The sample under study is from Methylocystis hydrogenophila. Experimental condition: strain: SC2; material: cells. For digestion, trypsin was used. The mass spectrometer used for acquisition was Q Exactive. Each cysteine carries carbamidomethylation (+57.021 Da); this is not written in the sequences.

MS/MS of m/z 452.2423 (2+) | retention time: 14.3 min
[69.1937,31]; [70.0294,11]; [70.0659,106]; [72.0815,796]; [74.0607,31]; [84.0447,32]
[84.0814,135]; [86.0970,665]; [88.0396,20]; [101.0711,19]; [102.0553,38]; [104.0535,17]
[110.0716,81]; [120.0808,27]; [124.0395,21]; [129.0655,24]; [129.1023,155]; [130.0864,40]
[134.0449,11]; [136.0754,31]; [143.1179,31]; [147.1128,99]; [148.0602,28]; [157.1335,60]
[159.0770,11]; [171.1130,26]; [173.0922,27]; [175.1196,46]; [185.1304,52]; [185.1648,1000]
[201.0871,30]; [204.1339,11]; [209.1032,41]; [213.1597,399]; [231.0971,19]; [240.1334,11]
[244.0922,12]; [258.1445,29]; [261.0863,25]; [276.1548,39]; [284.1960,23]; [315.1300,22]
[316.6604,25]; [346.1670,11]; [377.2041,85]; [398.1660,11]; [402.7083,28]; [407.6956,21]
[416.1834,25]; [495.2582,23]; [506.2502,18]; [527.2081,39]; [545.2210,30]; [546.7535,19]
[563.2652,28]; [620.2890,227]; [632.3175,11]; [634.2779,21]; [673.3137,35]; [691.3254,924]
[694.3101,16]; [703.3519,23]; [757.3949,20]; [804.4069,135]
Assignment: VLAGGETEK
Estimated probability: 0.99
Error: -1.0 ppm; Intensity explained: 85%; Bonds covered: 8 of 8; Precursor neutral mass: 902.470 Da
Fragment annotation: 147.1128 [y1+]; 276.1548 [y2+]; 377.2041 [y3+]; 506.2502 [y4+]; 563.2652 [y5+]; 620.2890 [y6+]; 691.3254 [y7+]; 346.1670 [y7++]; 804.4069 [y8+]; 402.7083 [y8++]; 213.1597 [b2+]; 284.1960 [b3+]; 129.1023 [y1-H2O+]; 130.0864 [y1-NH3+]; 258.1445 [y2-H2O+]; 673.3137 [y7-H2O+]; 185.1648 [a2+]; 101.0711 [internal-AG-CO]; 129.0655 [internal-AG]; 157.1335 [internal-LA-CO]; 185.1304 [internal-LA]; 231.0971 [internal-ET]; 244.0922 [internal-GGE]; 315.1300 [internal-AGGE]; 72.0815 [imm. V]; 74.0607 [imm. T]; 84.0447 [imm. E-H2O]; 84.0814 [imm. K-NH3]; 86.0970 [imm. L/I]; 102.0553 [imm. E]